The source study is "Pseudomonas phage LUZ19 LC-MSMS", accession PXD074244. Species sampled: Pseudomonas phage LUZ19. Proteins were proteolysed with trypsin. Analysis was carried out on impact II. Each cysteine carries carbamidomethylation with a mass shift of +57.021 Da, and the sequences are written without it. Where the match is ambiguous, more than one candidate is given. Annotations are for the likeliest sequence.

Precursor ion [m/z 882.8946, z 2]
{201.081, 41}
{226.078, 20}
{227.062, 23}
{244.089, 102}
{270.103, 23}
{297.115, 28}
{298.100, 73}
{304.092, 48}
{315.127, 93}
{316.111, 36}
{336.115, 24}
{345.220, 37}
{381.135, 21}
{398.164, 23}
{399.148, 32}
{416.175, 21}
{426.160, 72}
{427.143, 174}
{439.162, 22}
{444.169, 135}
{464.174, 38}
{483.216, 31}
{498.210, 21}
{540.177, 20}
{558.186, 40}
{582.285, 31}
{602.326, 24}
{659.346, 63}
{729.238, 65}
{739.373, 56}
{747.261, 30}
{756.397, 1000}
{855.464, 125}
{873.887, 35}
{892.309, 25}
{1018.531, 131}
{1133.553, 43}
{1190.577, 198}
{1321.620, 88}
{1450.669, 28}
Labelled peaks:
345.220  y3 +AVR
602.326  y6 +GAE
659.346  y7 +G
756.397  y8 +P
855.464  y9 +V
1018.531  y10 +Y
1133.553  y11 +D
1190.577  y12 +G
1321.620  y13 +M
1450.669  y14 +E
244.089  b2 +QD
315.127  b3 +A
444.169  b4 +E
747.261  b7 +MGD
739.373  y8-NH3
226.078  b2-H2O
227.062  b2-NH3
297.115  b3-H2O
298.100  b3-NH3
426.160  b4-H2O
427.143  b4-NH3
558.186  b5-NH3
729.238  b7-H2O
892.309  b8-H2O
416.175  a4
873.887  precursor-H2O++
316.111  internal-DAE
483.216  internal-PGGAEA
Possible sequences:
#1 QDAEMGDYVPGGAEAVR (high)
PTMs: none | Chemical formula: C73H113N21O28S | Calculated mass: 1763.7785 Da | Intensity explained: 89% | Bonds covered: 11 of 16 | From protein: Head-tail connector protein (gp30, A9J7B4) | Residues: 300-316 | Species: Pseudomonas phage | Neutral mass: 1763.775 Da | Specificity: one end was not made by the enzyme | Residues the ladder does not order: Q1-D2, G12-E14, A15-R17